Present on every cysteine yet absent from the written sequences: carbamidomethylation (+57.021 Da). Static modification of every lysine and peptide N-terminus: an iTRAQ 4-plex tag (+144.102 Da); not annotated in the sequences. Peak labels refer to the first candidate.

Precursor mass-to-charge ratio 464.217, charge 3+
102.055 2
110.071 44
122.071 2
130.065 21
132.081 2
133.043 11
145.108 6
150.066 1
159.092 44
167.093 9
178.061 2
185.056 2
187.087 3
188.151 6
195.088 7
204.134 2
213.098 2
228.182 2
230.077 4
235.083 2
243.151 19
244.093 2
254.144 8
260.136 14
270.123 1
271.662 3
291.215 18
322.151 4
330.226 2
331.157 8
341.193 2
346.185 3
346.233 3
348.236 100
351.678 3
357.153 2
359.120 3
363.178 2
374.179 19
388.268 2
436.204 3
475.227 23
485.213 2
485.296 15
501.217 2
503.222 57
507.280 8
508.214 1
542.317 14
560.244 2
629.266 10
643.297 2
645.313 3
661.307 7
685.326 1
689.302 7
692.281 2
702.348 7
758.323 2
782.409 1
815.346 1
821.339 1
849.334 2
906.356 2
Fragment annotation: y1 +K 291.215, y2 +G 348.236, y3 +H 485.296, y3 2+ 243.151, y4 +G 542.317, y4 2+ 271.662, y5 +C 702.348, y5 2+ 351.678, b1 +D 260.136, b2 +N 374.179, b3 +E 503.222, b4 +W 689.302, b5 +C 849.334, b6 +G 906.356, y2-H2O 330.226, y5-NH3 685.326, y6-NH3 2+ 436.204, b2-NH3 357.153, b3-H2O 485.213, a2 346.185, a3 475.227, a4 661.307, a5 821.339, internal-GH-CO 167.093, internal-GH 195.088, internal-NE 244.093, immonium E 102.055, immonium H 110.071, immonium C(cam) 133.043, immonium W 159.092, cleaved tag 145.108
Assignment: DNEWCGHGK
Match confidence: almost certain
Other contenders: none close
Mods: only the fixed ones
Matched intensity: 79%
Residues whose order the peaks leave open: none

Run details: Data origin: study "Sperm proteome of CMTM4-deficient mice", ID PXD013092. The biological source of the sample is Mus musculus. Recorded for this sample: material: sperm; itraq mix: Cmtm4 knockout and wild type. Enzyme: trypsin. MS instrument: Q Exactive.